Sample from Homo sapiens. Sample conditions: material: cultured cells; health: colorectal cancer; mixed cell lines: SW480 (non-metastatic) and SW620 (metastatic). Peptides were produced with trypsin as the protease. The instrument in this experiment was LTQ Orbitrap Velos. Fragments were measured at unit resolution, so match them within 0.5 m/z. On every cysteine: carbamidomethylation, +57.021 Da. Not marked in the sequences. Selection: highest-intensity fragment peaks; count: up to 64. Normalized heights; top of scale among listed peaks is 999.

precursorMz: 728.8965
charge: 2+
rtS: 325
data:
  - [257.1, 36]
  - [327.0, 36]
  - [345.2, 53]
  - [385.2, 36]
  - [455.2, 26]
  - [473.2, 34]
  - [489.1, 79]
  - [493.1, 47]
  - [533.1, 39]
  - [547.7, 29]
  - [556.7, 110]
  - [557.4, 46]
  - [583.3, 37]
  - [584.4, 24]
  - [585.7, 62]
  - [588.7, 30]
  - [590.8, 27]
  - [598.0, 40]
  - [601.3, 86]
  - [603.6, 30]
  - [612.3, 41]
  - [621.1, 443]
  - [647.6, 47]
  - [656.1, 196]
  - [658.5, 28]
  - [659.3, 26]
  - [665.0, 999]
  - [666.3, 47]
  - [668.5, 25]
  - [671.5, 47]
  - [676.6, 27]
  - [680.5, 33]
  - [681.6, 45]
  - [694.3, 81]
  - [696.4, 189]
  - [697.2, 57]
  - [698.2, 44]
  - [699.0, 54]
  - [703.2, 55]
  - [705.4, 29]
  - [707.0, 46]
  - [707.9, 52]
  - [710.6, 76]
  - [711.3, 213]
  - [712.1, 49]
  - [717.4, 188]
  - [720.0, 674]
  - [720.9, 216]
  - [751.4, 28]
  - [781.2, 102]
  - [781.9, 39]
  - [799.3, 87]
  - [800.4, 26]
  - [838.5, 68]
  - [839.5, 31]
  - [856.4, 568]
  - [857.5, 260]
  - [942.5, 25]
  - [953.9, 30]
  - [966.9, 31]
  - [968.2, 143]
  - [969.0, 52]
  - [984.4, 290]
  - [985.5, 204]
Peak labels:
| m/z | ion |
|---|---|
| 489.1 | y5 |
| 799.3 | y8 |
| 856.4 | y9 |
| 984.4 | y10 |
| 556.7 | y11^2 |
| 621.1 | y13^2 |
| 473.2 | b5 |
| 601.3 | b6 |
| 327.0 | b4-18 |
| 455.2 | b5-18 |
| 720.0 | p-18^2 |
| 800.4 | y8 iso1 |
| 857.5 | y9 iso1 |
| 985.5 | y10 iso1 |
Proposed peptides:
1) SEAGKKGPGRPTGSK, secure, 99%
Modified residues: none; Chemical formula: C60H105N21O21; Monoisotopic mass: 1455.7794 Da; Backbone bonds with an ion: 6 of 14; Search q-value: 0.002; Protein match: High mobility group protein B2 (HMGB2, P26583); Observed mass: 1455.778 Da; Residues whose order the peaks leave open: S1-E2, A3-G4, P8-R10, P11-K15